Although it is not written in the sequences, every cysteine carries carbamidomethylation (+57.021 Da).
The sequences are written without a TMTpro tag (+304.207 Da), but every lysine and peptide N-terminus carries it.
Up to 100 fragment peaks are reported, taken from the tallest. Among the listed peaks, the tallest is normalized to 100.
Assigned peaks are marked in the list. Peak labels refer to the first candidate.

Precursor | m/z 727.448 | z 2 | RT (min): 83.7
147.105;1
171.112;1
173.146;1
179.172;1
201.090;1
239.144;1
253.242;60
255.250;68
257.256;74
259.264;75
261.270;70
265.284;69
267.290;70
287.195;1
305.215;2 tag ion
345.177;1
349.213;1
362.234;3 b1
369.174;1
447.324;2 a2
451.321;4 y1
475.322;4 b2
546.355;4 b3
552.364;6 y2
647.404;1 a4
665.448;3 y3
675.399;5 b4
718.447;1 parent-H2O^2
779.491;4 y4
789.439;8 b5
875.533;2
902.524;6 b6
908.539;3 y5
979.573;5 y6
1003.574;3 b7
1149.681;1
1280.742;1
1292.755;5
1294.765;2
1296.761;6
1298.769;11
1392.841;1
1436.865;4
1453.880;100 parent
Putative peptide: GIAENITK (90%)
Molecular formula: C52[13C]14H114N12[15N]4O19 | Calculated monoisotopic mass: 1452.8797 Da | Share of listed intensity explained: 24% | Bond coverage: 7 of 7 | Neutral mass: 1452.881 Da | Stretches of unproven order: none

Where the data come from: Sample organism: Cricetulus griseus. The sample: run type: fraction series; strain: CHO-K1 GS; material: cells; extract: tryptic peptides, high pH reversed-phase fraction; fraction: fraction 3. enzyme=trypsin. Data acquired on timsTOF Pro.